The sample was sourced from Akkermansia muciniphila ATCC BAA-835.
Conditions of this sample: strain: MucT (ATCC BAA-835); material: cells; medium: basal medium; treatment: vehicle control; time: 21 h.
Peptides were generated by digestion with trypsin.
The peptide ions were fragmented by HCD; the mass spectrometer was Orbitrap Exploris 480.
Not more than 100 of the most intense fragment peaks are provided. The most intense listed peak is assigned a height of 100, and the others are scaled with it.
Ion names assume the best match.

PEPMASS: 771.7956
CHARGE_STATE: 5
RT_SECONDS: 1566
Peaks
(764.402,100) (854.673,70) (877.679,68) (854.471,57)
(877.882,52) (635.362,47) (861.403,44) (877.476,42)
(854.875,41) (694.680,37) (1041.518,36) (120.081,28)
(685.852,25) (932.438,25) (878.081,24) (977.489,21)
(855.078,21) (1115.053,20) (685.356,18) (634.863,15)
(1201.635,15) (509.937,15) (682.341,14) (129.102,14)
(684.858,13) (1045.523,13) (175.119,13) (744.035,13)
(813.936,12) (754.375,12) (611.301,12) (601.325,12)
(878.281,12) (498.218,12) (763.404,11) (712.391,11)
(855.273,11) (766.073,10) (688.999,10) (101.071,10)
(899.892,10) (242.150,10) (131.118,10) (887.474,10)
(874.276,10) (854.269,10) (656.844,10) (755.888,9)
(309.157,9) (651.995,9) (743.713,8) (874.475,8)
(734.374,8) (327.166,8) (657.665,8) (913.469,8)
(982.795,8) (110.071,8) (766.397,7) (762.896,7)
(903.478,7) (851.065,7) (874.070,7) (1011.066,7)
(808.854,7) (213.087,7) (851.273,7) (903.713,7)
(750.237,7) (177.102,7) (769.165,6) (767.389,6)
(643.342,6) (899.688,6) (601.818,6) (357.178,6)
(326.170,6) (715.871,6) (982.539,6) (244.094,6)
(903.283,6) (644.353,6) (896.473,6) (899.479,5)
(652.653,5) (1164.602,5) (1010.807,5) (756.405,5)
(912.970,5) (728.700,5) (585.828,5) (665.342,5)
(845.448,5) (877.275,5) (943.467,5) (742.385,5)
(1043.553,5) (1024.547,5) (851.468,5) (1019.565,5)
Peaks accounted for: 845.448 y7; 1201.635 y10; 601.325 y10++; 665.342 y11++; 715.871 y12++; 764.402 y13++; 509.937 y13+++; 813.936 y14++; 887.474 y15++; 912.970 b17++; 977.489 b18++; 651.995 b18+++; 1041.518 b19++; 694.680 b19+++; 1115.053 b20++; 743.713 b20+++; 1164.602 b21++; 129.102 y1-H2O; 656.844 y11-NH3++; 755.888 y13-NH3++; 177.102 a2; 309.157 int. PTQ-H2O; 327.166 int. PTQ; 101.071 imm Q; 110.071 imm H; 120.081 imm F; 913.469 b17++ isotope
Putative IDs: {"GFISLKEEAVHRDPSTGEQFVPTQPMKLNSQQQK": "fairly confident, 90%"}
Modifications: none
Calculated monoisotopic mass: 3853.9421 Da
Mass error: -0.1 ppm
Explained intensity: 30%
Protein match: Replication restart protein PriA (priA, B2ULA1)
Protein positions: 173-206
Order not fixed by the main ion series: G1-G17, P25-K27, L28-K34